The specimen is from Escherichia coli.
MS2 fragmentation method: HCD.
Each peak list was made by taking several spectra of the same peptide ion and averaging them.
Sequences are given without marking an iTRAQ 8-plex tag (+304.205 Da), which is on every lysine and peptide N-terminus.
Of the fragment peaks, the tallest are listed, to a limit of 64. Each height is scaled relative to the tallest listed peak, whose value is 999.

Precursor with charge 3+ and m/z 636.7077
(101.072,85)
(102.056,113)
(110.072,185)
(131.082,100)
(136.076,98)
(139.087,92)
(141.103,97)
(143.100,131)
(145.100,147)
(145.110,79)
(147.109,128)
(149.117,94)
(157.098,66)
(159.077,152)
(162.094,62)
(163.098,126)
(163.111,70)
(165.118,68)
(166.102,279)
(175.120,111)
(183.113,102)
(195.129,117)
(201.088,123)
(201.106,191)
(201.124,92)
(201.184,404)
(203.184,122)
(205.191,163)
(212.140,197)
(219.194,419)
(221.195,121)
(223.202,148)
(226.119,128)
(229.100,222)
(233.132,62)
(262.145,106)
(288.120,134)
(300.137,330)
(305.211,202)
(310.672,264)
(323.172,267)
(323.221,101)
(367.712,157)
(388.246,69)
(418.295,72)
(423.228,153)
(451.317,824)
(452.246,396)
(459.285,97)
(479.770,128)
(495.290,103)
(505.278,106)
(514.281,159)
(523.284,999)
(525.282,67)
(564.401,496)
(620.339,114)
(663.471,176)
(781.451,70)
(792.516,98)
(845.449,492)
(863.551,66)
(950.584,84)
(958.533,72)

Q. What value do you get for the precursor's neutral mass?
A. 1907.101 Da; that is (m/z − 1.00728) times 3.

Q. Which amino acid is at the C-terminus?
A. K (lysine).

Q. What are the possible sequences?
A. M[Oxidation]APPQISAEVLK
Estimated confidence: very strong

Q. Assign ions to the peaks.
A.
523.284,b2
451.317,y1
564.401,y2
845.449,b5
452.246,b1
323.172,int. PPQ
305.211,tag ion
663.471,y3
288.120,int. SAE
620.339,b3
102.056,Imm-E
505.278,b2-H2O
495.290,a2
792.516,y4
459.285,b2-CH4SO
101.072,Imm-Q
950.584,y6
958.533,b6
781.451,b5-CH4SO
388.246,y4-NH3++
863.551,y5

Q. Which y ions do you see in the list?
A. y1, y2, y3, y4, y5 and y6.